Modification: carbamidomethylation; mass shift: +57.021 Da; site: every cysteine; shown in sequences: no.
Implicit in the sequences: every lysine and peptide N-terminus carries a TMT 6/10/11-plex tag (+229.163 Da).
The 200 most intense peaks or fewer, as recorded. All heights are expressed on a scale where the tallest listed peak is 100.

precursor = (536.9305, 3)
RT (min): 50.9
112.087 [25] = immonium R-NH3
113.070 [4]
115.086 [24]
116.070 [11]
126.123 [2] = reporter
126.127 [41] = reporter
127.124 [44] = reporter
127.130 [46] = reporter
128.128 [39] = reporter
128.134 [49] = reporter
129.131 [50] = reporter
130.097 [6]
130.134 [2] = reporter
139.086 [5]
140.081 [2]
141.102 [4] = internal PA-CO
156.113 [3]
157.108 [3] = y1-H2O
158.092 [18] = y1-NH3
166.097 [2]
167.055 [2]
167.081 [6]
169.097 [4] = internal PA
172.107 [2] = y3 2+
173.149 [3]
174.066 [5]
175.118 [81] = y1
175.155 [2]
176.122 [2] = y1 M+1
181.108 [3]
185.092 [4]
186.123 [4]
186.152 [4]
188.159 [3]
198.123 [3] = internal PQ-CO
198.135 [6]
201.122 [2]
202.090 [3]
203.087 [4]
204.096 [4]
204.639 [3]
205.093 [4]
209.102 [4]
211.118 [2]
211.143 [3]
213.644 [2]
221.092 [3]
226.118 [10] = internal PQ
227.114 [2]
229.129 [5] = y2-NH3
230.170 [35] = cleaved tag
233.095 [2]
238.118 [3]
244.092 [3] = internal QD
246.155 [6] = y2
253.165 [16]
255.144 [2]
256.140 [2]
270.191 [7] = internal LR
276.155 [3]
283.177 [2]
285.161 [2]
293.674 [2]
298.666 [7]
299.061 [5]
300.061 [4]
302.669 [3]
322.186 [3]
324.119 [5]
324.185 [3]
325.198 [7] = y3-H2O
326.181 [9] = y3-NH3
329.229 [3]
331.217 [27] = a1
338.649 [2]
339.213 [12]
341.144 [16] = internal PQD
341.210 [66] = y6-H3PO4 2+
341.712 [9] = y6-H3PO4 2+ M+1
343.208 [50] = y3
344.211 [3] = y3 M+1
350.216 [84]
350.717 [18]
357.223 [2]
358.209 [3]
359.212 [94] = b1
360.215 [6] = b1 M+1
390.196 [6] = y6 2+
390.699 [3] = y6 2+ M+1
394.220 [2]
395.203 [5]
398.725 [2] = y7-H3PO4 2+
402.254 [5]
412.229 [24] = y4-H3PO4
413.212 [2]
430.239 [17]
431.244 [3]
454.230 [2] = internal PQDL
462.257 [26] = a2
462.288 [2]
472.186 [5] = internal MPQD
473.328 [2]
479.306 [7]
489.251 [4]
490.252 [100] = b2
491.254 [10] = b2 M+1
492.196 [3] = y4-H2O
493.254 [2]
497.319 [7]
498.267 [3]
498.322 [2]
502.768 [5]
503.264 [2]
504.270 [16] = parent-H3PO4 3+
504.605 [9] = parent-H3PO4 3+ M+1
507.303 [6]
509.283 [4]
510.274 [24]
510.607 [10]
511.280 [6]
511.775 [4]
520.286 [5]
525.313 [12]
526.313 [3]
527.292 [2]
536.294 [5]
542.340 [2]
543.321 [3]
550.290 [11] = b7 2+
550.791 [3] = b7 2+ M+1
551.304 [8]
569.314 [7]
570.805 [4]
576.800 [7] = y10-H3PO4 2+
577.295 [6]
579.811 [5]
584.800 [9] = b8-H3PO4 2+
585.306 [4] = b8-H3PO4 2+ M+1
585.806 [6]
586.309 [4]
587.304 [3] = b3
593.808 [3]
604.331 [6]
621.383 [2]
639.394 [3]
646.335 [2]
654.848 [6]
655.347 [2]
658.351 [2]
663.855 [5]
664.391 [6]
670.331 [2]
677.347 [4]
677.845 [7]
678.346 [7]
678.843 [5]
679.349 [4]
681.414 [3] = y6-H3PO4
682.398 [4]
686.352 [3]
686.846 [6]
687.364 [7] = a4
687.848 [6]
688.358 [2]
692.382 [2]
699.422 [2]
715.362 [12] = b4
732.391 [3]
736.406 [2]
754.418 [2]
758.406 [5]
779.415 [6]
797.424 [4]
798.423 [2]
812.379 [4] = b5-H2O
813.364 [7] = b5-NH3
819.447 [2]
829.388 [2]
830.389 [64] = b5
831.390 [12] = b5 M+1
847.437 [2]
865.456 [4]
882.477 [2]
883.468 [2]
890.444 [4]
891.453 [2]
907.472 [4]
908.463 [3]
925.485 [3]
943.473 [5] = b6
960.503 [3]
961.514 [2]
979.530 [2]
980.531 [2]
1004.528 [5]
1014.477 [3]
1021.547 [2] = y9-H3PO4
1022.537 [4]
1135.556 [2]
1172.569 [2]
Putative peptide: EMPQDLRS[Phospho]PAR
How sure: near certain
Chemical formula: C61[13C]4H111N19[15N]O23PS | Precursor error: +0.2 ppm | Protein: Small glutamine-rich tetratricopeptide repeat-containing protein alpha (SGTA, O43765) | Taxon: Homo sapiens | Neutral mass: 1607.770 Da | Stretches of unproven order: none

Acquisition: The sample comes from Homo sapiens. Experimental condition: strain: HuCCT1; material: biliary tract cancer cells; extract: IMAC phosphopeptide enrichment. Proteins were digested with trypsin. Recorded on Q Exactive.